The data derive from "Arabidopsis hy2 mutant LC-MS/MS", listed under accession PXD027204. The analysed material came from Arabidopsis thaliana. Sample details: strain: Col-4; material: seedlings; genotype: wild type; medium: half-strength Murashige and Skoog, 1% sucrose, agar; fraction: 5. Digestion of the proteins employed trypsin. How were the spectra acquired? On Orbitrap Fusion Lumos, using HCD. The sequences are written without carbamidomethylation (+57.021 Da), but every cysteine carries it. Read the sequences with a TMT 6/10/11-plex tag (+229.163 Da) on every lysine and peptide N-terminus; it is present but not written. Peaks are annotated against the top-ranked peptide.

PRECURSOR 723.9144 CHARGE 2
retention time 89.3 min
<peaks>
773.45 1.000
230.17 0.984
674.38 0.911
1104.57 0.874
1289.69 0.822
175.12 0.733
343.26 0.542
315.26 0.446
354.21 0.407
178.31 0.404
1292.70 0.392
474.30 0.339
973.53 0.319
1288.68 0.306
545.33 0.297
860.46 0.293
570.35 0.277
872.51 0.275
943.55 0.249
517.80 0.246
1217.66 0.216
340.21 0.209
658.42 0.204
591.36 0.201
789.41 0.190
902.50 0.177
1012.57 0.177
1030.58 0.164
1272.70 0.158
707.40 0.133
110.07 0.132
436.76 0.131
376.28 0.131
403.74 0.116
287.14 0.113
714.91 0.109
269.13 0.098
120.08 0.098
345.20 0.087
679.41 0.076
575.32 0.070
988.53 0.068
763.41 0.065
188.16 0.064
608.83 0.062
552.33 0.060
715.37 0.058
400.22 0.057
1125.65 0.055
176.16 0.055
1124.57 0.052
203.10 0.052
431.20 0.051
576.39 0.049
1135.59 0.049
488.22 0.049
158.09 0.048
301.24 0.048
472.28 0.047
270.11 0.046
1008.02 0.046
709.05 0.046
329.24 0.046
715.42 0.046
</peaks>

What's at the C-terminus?
Arginine, R.

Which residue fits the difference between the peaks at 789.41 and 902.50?
Spacing 113.09 -> leucine or isoleucine (L/I), residue mass 113.08.

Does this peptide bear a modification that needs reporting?
No reportable modification.

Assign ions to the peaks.
y1 = 175.12; y5 = 575.32; y6 = 674.38; y7 = 789.41; y8 = 902.50; y9 = 973.53; y10 = 1104.57; b1 = 343.26; b2 = 474.30; b3 = 545.33; b4 = 658.42; b5 = 773.45; b6 = 872.51; b7 = 943.55; b8 = 1030.58; y1-NH3 = 158.09; y2-NH3 = 287.14; y3-NH3 = 400.22; b8-H2O = 1012.57; b9-H2O = 1125.65; a1 = 315.26; prec-H2O++ = 714.91; internal-MAID = 431.20; cleaved tag = 230.17

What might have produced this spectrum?
IMAIDVASLER
Certainty: very strong, 99%